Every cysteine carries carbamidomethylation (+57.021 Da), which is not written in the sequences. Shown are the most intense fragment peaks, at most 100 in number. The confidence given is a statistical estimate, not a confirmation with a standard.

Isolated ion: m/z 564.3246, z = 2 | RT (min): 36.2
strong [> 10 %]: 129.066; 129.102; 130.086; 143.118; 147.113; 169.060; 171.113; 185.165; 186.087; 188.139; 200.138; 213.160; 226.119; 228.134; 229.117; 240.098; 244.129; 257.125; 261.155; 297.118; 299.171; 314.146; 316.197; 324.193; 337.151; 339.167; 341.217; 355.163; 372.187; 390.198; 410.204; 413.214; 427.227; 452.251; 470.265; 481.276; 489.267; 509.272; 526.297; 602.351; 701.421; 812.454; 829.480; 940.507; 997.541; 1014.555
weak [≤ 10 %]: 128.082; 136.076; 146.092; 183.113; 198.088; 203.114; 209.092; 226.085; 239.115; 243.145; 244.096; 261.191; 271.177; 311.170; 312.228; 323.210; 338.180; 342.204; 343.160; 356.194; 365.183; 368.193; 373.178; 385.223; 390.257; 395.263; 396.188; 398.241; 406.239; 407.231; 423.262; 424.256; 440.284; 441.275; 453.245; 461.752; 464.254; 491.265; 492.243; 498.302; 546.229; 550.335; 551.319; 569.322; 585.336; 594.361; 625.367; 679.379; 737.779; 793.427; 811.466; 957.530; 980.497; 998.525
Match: LGQQVIVENK (99%)
Chemical formula: C49H86N14O16; Mass error: +0.0 ppm; Share of listed intensity explained: 72%; Bond coverage: 9 of 9; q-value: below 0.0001; Neutral mass: 1126.635 Da; Stretches of unproven order: none
Fragment assignments: y(1) +K = 147.113, y(2) +N = 261.155, y(3) +E = 390.198, y(4) +V = 489.267, y(5) +I = 602.351, y(6) +V = 701.421, y(7) +Q = 829.480, y(8) +Q = 957.530, y(9) +G = 1014.555, b(2) +LG = 171.113, b(3) +Q = 299.171, b(4) +Q = 427.227, b(5) +V = 526.297, y(1)-H2O = 129.102, y(1)-NH3 = 130.086, y(2)-H2O = 243.145, y(2)-NH3 = 244.129, y(3)-H2O = 372.187, y(6)-H2O(2+) = 342.204, y(7)-H2O = 811.466, y(7)-NH3 = 812.454, y(7)-H2O(2+) = 406.239, y(8)-NH3 = 940.507, y(8)-H2O(2+) = 470.265, y(9)-NH3 = 997.541, b(4)-NH3 = 410.204, b(5)-NH3 = 509.272, a(2) = 143.118, a(3) = 271.177, a(5) = 498.302, internal VI-CO = 185.165, internal GQ = 186.087, internal QV-CO = 200.138, internal VI = 213.160, internal QV = 228.134, internal VE = 229.117, internal QQ = 257.125, internal VIV = 312.228, internal GQQ = 314.146, internal QVI = 341.217, internal VEN = 343.160, internal QQV = 356.194, internal GQQV = 413.214, internal QVIV = 440.284

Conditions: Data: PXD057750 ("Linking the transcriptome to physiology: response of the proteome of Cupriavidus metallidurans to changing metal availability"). The sample material stems from Cupriavidus metallidurans CH34. Experimental condition: medium: Tris-buffered mineral salt medium with sodium gluconate. Proteolysis: trypsin. Fragmentation: HCD; instrument: Orbitrap Exploris 480.